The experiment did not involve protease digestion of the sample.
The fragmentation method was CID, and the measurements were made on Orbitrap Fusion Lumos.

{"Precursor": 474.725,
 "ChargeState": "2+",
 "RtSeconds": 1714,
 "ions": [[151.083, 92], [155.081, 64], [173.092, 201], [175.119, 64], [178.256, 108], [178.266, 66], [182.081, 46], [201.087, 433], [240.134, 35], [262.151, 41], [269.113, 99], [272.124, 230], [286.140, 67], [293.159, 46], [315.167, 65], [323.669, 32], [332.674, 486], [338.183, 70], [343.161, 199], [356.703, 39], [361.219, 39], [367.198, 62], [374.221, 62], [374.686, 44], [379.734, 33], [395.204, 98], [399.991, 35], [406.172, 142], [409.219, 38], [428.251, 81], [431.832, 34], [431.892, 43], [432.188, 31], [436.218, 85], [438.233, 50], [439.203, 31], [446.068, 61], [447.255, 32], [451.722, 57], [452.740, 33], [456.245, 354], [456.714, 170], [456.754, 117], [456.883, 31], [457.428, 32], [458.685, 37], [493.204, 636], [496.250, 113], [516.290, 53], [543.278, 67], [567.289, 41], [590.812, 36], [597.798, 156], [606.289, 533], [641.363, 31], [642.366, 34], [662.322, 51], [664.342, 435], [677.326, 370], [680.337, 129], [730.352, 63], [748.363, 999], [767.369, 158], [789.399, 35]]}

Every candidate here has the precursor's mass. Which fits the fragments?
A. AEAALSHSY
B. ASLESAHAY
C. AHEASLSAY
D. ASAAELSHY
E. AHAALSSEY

Answer: A

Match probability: 99%
Identified fragments: y1 (182.081), y2 (269.113), y3 (406.172), y4 (493.204), y5 (606.289), y6 (677.326), y7 (748.363), y7²⁺ (374.686), y8²⁺ (439.203), b2 (201.087), b3 (272.124), b4 (343.161), b5 (456.245), b6 (543.278), b7 (680.337), b8 (767.369), y7-H2O (730.352), b5-H2O (438.233), b7-H2O (662.322), a2 (173.092), a4 (315.167), a5 (428.251), LSH internal (338.183), ALSH internal (409.219)